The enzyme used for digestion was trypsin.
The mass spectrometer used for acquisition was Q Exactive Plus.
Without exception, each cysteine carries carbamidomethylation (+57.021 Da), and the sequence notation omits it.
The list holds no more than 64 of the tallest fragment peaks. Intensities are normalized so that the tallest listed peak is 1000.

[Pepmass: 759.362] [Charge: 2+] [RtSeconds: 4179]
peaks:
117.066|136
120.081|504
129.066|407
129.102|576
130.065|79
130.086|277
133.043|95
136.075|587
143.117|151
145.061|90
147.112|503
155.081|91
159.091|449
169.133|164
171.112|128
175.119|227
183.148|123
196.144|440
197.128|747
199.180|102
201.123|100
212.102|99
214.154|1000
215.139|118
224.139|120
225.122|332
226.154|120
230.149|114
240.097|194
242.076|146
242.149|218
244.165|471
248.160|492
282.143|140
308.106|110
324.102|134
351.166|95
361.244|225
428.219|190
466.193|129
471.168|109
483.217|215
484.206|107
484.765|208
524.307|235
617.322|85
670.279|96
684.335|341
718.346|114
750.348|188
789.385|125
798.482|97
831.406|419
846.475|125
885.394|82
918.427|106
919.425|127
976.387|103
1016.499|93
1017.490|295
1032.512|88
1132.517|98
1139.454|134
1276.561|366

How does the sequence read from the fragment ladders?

The precursor has m/z 759.362 and charge 2+, which gives a neutral mass of 1516.709 Da.

y ladder from the C-terminus, baseline water + proton = 19.018:
y1 147.112: +128.094 = K
y2 248.160: +101.048 = T
y3 361.244: +113.084 = L/I
y4 524.307: +163.063 = Y
y5 684.335: +160.028 = C(+57.02)
y6 831.406: +147.071 = F
y7 1017.490: +186.084 = W
y8 1132.517: +115.027 = D
y10 1276.561: +144.044 = possibly G + S
Last y -> MH+ (whole peptide): 241.16 = possibly L/I + Q

Result: {241.16}{144.044}DWFCYLTK, incomplete where a mass is shown. Leu and Ile weigh the same, so both are written L.

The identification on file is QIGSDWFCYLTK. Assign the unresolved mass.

QI accounts for the 241.16 gap (calc. 241.143).
GS accounts for the 144.044 gap (calc. 144.053).
The whole peptide comes to 1516.702 Da, against 1516.709 measured.

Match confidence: 99%
Assignments:
mz,ion
214.154,a2+
197.128,int LT-H2O
136.075,immonium Y
129.102,y1-H2O+
120.081,immonium F
147.112,y1+
248.160,y2+
159.091,immonium W
831.406,y6+
1276.561,y10+
684.335,y5+
225.122,b2-NH3+
1017.490,y7+
130.086,y1-NH3+
524.307,y4+
361.244,y3+
242.149,b2+
483.217,b5-H2O+
750.348,parent-H2O++
143.117,int IG-CO
282.143,b3-NH3+
117.066,int GS-CO
324.102,int CY
1139.454,b9-H2O+
171.112,int IG
224.139,b2-H2O+
215.139,int LT
230.149,y2-H2O+
308.106,int FC
471.168,int FCY
484.206,b5-NH3+
976.387,b8-H2O+
1132.517,y8+
670.279,b6-NH3+
133.043,immonium C(cam)
145.061,int GS